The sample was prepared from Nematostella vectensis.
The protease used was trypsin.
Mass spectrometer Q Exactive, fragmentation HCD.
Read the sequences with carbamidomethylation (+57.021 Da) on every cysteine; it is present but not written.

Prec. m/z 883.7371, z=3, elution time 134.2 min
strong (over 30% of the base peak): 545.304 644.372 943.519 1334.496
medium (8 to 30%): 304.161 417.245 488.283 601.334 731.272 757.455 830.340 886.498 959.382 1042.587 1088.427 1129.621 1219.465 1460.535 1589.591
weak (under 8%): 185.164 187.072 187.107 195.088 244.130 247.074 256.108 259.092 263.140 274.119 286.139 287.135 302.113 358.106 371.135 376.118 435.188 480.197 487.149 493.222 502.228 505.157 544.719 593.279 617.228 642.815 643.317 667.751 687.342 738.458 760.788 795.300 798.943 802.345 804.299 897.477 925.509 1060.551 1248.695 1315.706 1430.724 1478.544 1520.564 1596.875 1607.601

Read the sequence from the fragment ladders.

Precursor record: m/z 883.7371 | charge 3+ | neutral mass 2648.189 Da.

y fragments, read from the C-terminus, starting with one water and one proton (19.018):
y2 304.161: +285.143 = a mass that would fit E + R, or V + W
y3 417.245: +113.084 = L/I
y4 488.283: +71.038 = A
y5 545.304: +57.021 = G
y6 644.372: +99.068 = V
y7 757.455: +113.083 = L/I
y8 886.498: +129.043 = E
y9 943.519: +57.021 = G
y10 1042.587: +99.068 = V
y11 1129.621: +87.034 = S
y12 1315.706: +186.085 = W
y13 1430.724: +115.018 = D
Taking the last y ion from MH+ leaves 1218.47 = an unassigned stretch

b ladder, starting at 1.007 for a proton, read from the N-terminus:
b2 195.088: +194.081 = a mass that would fit G + H
b? 617.228: +422.140 = an unassigned stretch
b? 731.272: +114.044 = N
b? 830.340: +99.068 = V
b? 959.382: +129.042 = E
b? 1088.427: +129.045 = E
b? 1219.465: +131.038 = M
b? 1334.496: +115.031 = D
b? 1520.564: +186.068 = W
b? 1607.601: +87.037 = S

Reading, N- to C-terminus: <194.081><422.140>NVEEMDWSVGELVGAL<285.143> (unresolved stretches are given as masses). Any L could be I.

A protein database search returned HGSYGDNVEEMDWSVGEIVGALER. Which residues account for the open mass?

194.081: HG, 194.080 by calculation
422.140: SYGD, 422.144 by calculation
285.143: ER, 285.144 by calculation
Total: 2648.181 Da calculated, 2648.189 Da from the precursor.

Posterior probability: 99%
Identified fragments:
internal-GE 187.072
internal-SV 187.107
b2 195.088
internal-SVG 244.130
internal-MD 247.074
internal-WS-H2O 256.108
internal-EE 259.092
internal-WS 274.119
internal-VGE 286.139
y2-NH3 287.135
internal-DW 302.113
y2 304.161
internal-EMD-H2O 358.106
internal-EMD 376.118
y3 417.245
b9++ 480.197
y4 488.283
internal-EEMD 505.157
b10++ 544.719
y5 545.304
b6 617.228
y6 644.372
b12++ 667.751
b7 731.272
y7 757.455
b13++ 760.788
b14-H2O++ 795.300
a8 802.345
b14++ 804.299
b8 830.340
y8 886.498
y9-H2O 925.509
y9 943.519
b9 959.382
y10 1042.587
b10 1088.427
y11 1129.621
b11 1219.465
y12 1315.706
b12 1334.496
y13 1430.724
b13 1520.564
b14-H2O 1589.591
b14 1607.601